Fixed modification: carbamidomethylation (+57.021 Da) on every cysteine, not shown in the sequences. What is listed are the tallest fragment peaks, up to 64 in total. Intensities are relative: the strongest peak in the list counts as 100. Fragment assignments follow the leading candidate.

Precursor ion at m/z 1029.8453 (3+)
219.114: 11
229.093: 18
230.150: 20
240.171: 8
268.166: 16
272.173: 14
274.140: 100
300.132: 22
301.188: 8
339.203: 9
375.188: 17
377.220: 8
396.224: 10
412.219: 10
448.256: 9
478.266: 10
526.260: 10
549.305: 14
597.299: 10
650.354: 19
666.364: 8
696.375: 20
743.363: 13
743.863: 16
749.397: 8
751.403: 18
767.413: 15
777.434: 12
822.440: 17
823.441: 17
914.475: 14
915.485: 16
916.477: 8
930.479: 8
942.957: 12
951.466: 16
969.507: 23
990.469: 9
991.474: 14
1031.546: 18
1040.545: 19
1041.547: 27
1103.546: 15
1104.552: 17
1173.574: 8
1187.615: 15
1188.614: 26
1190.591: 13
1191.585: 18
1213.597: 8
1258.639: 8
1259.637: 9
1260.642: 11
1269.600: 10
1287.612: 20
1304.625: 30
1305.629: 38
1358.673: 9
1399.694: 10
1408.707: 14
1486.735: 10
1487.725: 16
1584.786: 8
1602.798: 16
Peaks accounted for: 274.140 = y3 +PSA | 375.188 = y4 +T | 650.354 = y6 +KF | 751.403 = y7 +T | 822.440 = y8 +A | 969.507 = y9 +F | 1040.545 = y10 +A | 1187.615 = y11 +F | 1258.639 = y12 +A | 1486.735 = y14 +NN | 743.863 = y14++ | 268.166 = b3 +GPI | 396.224 = b4 +Q | 990.469 = b9 | 1103.546 = b10 +L | 1190.591 = b11 +S | 1304.625 = b12 +N | 1173.574 = b11-NH3 | 1287.612 = b12-NH3 | 743.363 = b14-NH3++ | 1584.786 = b15-NH3 | 240.171 = a3 | 219.114 = int(AF) | 229.093 = int(NN) | 230.150 = int(TK) | 300.132 = int(NNA) | 301.188 = int(ATK) | 339.203 = int(PIQ) | 377.220 = int(TKF) | 412.219 = int(LSNP) | 448.256 = int(FATK) | 478.266 = int(TKFT) | 526.260 = int(PTVNN) | 597.299 = int(PTVNNA) | 823.441 = y8 M+1 | 1104.552 = b10 M+1 | 1191.585 = b11 M+1 | 1259.637 = y12 M+1 | 1260.642 = y12 M+2 | 1305.629 = b12 M+1
Call: GPIQNLDDHLSNPTVNNAFAFATKFTPSA
Probability: 0.99
Other possibilities: none found
Modified residues: none
Chemical formula: C138H207N37O44
Calculated monoisotopic mass: 3086.5098 Da
Bond coverage: 16 of 28

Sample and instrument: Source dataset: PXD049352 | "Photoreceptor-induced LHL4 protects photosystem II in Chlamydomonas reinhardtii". The sample comes from Chlamydomonas reinhardtii. Cleavage enzyme: trypsin. Data acquired on Orbitrap Exploris 480.